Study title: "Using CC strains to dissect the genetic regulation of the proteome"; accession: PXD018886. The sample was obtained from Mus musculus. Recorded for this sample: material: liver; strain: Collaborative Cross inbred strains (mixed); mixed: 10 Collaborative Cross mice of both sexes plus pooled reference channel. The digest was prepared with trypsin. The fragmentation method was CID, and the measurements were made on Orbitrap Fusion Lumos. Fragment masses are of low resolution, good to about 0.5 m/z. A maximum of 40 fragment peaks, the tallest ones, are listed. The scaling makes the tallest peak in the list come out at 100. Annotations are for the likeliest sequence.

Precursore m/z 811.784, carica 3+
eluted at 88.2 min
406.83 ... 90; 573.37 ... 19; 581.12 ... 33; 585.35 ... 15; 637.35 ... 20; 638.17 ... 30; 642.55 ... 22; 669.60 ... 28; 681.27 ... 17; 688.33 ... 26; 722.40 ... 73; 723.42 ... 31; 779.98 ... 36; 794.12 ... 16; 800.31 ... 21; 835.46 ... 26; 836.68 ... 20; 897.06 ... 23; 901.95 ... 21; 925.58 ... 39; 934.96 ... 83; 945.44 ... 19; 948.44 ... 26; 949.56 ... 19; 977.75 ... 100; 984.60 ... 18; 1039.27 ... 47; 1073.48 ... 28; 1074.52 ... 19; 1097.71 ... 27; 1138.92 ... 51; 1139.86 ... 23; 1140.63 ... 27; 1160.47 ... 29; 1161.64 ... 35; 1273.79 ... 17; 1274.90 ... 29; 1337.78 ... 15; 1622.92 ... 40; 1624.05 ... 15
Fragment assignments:
722.40,y6
835.46,y7 +L
948.44,y8 +I
1273.79,y11 +PDI
637.35,y11^2+
681.27,y12^2+ +S
573.37,b3 +(tmt)-MVI
688.33,b4 +D
945.44,b6 +EQ
1160.47,b8 +QS
1073.48,b7 or b17^2+
723.42,y6 isotope
949.56,y8 isotope
Ranking:
1. (tmt)-MVIDEQQSPDIILPIHSLR (confidence 0.90)
PTMs: a TMT 6/10/11-plex tag on the N-terminus | Chemical formula: C105[13C]4H182N27[15N]O32S | Calculated mass: 2432.3300 Da | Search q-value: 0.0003 | Protein: Low-density lipoprotein receptor-related protein 6 (Lrp6, O88572) | Observed mass: 2432.330 Da